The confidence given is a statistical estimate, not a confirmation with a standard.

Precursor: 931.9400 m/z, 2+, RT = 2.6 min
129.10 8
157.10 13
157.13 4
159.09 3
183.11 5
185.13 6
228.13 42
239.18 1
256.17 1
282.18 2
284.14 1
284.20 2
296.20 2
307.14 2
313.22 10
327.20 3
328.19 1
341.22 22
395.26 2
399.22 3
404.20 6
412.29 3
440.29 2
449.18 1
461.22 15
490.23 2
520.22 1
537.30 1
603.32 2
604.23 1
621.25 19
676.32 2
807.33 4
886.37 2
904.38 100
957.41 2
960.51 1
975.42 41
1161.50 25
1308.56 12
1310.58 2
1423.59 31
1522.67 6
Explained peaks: {"a(2)": 129.10, "b(2)": 157.10, "AL-CO internal": 157.13, "immonium W": 159.09, "AL internal": 185.13, "b(3)": 228.13, "PW internal": 284.14, "VAL internal": 284.20, "y(2)": 307.14, "a(4)": 313.22, "LVD internal": 328.19, "b(4)": 341.22, "ALVD internal": 399.22, "y(3)": 404.20, "a(5)": 412.29, "b(5)": 440.29, "DFW internal": 449.18, "y(4)": 461.22, "DFWA internal": 520.22, "b(6)-H2O": 537.30, "y(5)-NH3": 604.23, "y(5)": 621.25, "y(6)": 807.33, "y(7)": 904.38, "y(8)": 975.42, "y(9)": 1161.50, "y(10)": 1308.56, "y(11)": 1423.59, "y(12)": 1522.67}
Leading candidate: GVALVDFWAPWC[Carbamidomethyl]GPC[Carbamidomethyl]K, 99%
Modifications: carbamidomethylation on C12 and carbamidomethylation on C15
Calculated mass: 1861.8644 Da
Mass error: +0.6 ppm
Explained intensity: 93%
Backbone bonds with an ion: 13 of 15
From protein: Thioredoxin (trxA, P66928)
Location: 19-34
Protein's organism: Helicobacter pylori
Precursor neutral mass: 1861.865 Da

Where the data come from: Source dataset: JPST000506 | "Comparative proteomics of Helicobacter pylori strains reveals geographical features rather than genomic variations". The sample: organism: Helicobacter pylori. Protease used: trypsin.